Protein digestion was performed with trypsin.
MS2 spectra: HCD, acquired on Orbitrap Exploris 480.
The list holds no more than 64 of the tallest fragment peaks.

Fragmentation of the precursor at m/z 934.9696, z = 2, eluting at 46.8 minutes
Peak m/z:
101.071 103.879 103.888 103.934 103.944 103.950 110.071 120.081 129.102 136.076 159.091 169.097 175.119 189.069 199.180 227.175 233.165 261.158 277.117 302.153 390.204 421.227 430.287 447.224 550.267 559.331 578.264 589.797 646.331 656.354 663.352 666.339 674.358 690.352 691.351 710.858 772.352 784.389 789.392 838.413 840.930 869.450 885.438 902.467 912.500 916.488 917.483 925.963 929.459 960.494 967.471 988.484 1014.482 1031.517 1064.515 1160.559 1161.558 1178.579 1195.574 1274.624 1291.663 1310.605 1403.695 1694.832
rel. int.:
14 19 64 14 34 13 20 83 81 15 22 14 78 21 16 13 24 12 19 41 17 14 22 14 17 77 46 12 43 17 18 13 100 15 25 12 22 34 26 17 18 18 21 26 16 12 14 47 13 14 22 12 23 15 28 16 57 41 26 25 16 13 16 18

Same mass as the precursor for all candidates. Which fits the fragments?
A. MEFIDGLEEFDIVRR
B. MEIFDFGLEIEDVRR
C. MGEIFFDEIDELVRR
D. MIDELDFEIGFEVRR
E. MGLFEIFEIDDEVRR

Final answer: E, MGLFEIFEIDDEVRR. Number of matched b and y ions: 4 for A, 7 for B, 9 for C, 6 for D and 24 for E.

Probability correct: 0.99
Annotated peaks: 175.119 y1, 430.287 y3, 559.331 y4, 674.358 y5, 789.392 y6, 902.467 y7, 1031.517 y8, 1178.579 y9, 589.797 y9++, 1291.663 y10, 646.331 y10++, 710.858 y11++, 784.389 y12++, 840.930 y13++, 869.450 y14++, 189.069 b2, 302.153 b3, 578.264 b5, 691.351 b6, 838.413 b7, 967.471 b8, 1195.574 b10, 1310.605 b11, 1694.832 b14, 656.354 y5-H2O, 772.352 y6-NH3, 885.438 y7-NH3, 1014.482 y8-NH3, 1160.559 y9-H2O, 1161.558 y9-NH3, 1274.624 y10-NH3, 1403.695 y11-NH3, 550.267 a5, 663.352 a6, 925.963 prec-H2O++, 233.165 int(LF-CO), 261.158 int(LF), 277.117 int(FE), 390.204 int(LFE), 447.224 int(GLFE), 120.081 immonium F